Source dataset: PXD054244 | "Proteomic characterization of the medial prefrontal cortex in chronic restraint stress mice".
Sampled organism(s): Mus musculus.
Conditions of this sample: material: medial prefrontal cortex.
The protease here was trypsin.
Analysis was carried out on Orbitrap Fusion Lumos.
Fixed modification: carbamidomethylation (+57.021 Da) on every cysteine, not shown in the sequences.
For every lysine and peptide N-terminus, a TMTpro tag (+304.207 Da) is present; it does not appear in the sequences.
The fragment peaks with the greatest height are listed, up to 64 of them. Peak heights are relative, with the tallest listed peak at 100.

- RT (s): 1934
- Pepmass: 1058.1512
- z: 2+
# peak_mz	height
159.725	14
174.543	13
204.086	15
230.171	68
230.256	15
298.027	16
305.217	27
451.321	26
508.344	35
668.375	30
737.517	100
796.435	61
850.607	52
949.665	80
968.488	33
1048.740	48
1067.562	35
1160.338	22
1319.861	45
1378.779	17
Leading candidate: KLVVVGDGACGK - 0.99
Monoisotopic mass: 2114.2703 Da | Bond coverage: 9 of 11 | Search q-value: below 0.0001 | From protein: Rho-related GTP-binding protein RhoB (Rhob, P62746) | Species: Mus musculus | Residues whose order the peaks leave open: G6-D7, G8-A9
Peak annotations: 305.217 cleaved tag | 451.321 y(1) | 508.344 y(2) | 668.375 y(3) | 737.517 b(1) | 796.435 y(5) | 850.607 b(2) | 949.665 b(3) | 968.488 y(7) | 1048.740 b(4) | 1067.562 y(8) | 1319.861 b(7) | 1378.779 y(11)